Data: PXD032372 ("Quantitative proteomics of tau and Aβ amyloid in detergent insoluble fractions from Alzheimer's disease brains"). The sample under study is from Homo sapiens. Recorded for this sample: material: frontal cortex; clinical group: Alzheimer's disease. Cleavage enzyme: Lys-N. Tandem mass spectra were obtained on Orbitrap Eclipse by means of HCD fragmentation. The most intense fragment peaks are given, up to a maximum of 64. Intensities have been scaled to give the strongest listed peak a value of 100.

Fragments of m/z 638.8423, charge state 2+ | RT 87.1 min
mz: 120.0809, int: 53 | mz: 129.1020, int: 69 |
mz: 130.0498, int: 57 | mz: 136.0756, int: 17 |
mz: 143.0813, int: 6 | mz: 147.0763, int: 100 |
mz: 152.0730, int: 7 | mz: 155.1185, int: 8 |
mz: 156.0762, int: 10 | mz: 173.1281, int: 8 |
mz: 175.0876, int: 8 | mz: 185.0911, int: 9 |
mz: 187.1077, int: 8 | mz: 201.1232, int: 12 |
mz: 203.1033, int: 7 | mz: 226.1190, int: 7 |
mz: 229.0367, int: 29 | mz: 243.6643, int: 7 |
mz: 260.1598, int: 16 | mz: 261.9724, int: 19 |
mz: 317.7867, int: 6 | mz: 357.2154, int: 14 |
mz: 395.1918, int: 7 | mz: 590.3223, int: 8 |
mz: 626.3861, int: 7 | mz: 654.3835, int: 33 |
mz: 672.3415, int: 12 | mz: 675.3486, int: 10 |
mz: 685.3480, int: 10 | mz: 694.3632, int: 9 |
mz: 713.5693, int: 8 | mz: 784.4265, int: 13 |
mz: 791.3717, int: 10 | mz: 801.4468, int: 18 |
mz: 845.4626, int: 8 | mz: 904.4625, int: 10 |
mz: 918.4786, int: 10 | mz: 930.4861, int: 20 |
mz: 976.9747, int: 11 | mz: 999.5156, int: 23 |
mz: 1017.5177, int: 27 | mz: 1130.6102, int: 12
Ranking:
1. KLDPSIFESLQ: very strong
Modified residues: none
Molecular formula: C58H93N13O19
Precursor error: -0.8 ppm
Explained intensity: 57%
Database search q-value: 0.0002
Protein: RuvB-like 1 (RUVBL1, Q9Y265)
Position in protein: 171-181
Organism: Homo sapiens
Order not shown by the fragments: K1-D3, P4-I6
Assigned peaks: imm. F (120.0809) | y1-NH3 (130.0498) | y1 (147.0763) | internal-SI-CO (173.1281) | internal-PS (185.0911) | internal-SI (201.1232) | y2 (260.1598) | b3 (357.2154) | a6 (626.3861) | b6 (654.3835) | b7-NH3 (784.4265) | b7 (801.4468) | b8 (930.4861) | b9-H2O (999.5156) | b9 (1017.5177) | b10 (1130.6102)